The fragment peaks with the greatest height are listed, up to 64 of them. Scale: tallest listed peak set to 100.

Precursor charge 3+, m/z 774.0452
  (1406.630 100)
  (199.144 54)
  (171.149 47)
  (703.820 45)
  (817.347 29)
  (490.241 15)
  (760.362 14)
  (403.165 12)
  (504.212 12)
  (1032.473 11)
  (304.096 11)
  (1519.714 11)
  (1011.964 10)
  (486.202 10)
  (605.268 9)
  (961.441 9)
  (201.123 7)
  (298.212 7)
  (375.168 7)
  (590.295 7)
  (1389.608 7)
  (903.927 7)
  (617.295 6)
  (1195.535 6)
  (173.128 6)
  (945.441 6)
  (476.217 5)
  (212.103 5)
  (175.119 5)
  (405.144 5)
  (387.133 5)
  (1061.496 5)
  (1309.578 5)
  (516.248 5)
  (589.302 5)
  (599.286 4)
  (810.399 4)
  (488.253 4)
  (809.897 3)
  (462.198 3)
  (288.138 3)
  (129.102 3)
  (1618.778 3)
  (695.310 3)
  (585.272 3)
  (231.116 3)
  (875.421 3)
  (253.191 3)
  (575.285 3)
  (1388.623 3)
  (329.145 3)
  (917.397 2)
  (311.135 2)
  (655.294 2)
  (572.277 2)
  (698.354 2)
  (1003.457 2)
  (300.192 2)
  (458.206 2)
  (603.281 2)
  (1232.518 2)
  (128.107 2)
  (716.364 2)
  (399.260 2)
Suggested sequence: VVVTN[Deamidated]GMVIPNYSKPDDWER [very strong, 99%]
Chemical formula: C103H158N26O33S | Monoisotopic mass: 2319.1205 Da | Error: -2.9 ppm | Share of listed intensity explained: 86% | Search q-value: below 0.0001 | Source protein: Urocanate hydratase (hutU, A0A2A6EE48) | Location: 176-195 | Organism: Prevotella intermedia | Neutral mass: 2319.114 Da | Residues the ladder does not order: P15-D16, W18-E19
Labelled peaks:
1406.630	y11+
199.144	b2+
171.149	a2+
703.820	y11++
817.347	y6+
490.241	y3+
760.362	y12++
403.165	N[Deamidated]GMV internal
1032.473	y8+
304.096	N[Deamidated]GM internal
1519.714	y12+
1011.964	y17++
605.268	y4+
961.441	y16++
201.123	VT internal
298.212	b3+
375.168	PNY internal
590.295	PNYSK internal
1389.608	y11-NH3+
903.927	y15++
1195.535	y9+
173.128	VT-CO internal
945.441	y7+
212.103	PN internal
175.119	y1+
405.144	TN[Deamidated]GM internal
1061.496	y18++
1309.578	y10+
810.399	y13++ 13C
488.253	IPNY internal
809.897	y13++
462.198	PNYS internal
288.138	GMV internal
1618.778	y13+
695.310	y11-NH3++
231.116	MV internal
875.421	y14++
1388.623	y11-H2O+
655.294	y10++
1003.457	y17-NH3++
300.192	VVT internal
399.260	b4+

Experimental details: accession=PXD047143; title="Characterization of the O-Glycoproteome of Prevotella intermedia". The specimen is from Prevotella intermedia ATCC 25611 = DSM 20706. Experimental condition: strain: ATCC 25611. Proteolytic enzyme: trypsin. Spectra were acquired on Orbitrap Fusion Lumos.